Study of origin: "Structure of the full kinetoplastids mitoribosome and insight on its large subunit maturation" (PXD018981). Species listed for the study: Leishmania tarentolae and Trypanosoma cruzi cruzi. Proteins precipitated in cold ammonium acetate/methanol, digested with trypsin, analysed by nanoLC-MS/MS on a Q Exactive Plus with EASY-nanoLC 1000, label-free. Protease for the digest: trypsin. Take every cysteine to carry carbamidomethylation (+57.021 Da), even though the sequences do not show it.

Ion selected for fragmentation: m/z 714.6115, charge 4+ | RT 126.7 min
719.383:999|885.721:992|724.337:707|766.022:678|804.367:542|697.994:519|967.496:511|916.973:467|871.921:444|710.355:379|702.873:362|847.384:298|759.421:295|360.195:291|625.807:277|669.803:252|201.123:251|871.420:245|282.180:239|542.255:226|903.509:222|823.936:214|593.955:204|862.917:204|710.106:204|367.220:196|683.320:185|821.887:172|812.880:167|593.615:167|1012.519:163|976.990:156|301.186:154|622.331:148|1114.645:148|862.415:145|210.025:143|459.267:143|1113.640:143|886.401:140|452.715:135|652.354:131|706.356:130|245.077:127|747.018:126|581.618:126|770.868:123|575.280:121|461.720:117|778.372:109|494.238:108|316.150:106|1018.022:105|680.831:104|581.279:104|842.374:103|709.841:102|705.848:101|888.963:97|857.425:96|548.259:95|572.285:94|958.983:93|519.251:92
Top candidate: N(deam)TVRDHPTTGEELTQEVVDTIRTSR
Estimated probability: 80%
Also possible: none
Labelled peaks: 316.150 b3; 367.220 y6^2; 452.715 b8-H2O^2; 461.720 b8^2; 652.354 y11^2; 669.803 b12^2; 702.873 y12^2; 710.106 precursor-H2O^4; 710.355 precursor-NH3^4; 724.337 b6; 759.421 y13^2; 804.367 b7-NH3; 823.936 y14^2; 916.973 y16^2; 958.983 y17-NH3^2; 967.496 y17^2; 1018.022 y18^2